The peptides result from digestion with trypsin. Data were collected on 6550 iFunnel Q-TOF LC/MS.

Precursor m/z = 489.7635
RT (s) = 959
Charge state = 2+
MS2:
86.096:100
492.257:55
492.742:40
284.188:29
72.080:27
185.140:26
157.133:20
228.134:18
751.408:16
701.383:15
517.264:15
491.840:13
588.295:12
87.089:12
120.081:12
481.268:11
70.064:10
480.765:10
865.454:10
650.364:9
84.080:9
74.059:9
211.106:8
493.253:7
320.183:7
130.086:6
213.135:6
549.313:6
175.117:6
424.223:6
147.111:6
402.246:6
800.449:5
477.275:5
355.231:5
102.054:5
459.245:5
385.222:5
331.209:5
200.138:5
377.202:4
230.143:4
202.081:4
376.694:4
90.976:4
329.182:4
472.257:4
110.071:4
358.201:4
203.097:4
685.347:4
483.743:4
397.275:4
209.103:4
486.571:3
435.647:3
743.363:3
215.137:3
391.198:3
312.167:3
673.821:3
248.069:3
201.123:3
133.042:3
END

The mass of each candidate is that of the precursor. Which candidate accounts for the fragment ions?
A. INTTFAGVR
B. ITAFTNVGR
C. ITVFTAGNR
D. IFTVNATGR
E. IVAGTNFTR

A
Count the b and y ions that match: 9 for A, 4 for B, 3 for C, 2 for D and 2 for E.

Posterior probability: 90%
Assignments:
| m/z | ion |
|---|---|
| 72.080 | immonium V |
| 74.059 | immonium T |
| 86.096 | immonium L/I |
| 120.081 | immonium F |
| 175.117 | y(1) |
| 200.138 | a(2) |
| 211.106 | b(2)-NH3 |
| 228.134 | b(2) |
| 329.182 | b(3) |
| 331.209 | y(3) |
| 385.222 | y(4)-NH3 |
| 402.246 | y(4) |
| 424.223 | y(8)-H2O^2+ |
| 480.765 | parent-H2O^2+ |
| 481.268 | parent-H2O^2+ isotope |
| 549.313 | y(5) |
| 650.364 | y(6) |
| 751.408 | y(7) |
| 865.454 | y(8) |